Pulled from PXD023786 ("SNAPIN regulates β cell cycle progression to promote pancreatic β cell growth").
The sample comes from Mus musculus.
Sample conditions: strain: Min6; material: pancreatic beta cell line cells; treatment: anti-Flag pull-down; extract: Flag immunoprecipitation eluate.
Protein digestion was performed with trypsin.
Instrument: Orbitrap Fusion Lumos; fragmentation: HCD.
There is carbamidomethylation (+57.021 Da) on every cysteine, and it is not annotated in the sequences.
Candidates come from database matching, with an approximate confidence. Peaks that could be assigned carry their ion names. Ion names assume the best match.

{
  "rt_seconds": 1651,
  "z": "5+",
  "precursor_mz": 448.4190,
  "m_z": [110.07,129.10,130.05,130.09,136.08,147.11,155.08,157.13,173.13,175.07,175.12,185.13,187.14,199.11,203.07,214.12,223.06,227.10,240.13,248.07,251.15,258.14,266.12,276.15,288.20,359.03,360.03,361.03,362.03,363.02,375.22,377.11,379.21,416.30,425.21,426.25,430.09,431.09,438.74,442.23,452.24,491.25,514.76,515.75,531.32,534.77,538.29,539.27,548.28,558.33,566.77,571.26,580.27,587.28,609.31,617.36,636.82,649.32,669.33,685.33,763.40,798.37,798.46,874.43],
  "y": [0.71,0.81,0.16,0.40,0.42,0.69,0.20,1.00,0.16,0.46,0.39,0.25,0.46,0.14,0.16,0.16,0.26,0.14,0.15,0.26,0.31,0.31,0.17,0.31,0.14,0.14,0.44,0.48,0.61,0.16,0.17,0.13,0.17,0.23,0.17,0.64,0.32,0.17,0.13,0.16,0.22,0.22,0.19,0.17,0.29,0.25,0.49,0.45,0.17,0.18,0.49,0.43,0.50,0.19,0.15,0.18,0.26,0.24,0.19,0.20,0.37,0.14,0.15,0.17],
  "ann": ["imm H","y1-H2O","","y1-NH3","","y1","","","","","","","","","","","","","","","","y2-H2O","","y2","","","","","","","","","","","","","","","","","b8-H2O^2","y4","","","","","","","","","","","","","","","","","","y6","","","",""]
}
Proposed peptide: QAISIRDHMNTSAQGHSQEK (tentative)
Measured neutral mass: 2237.059 Da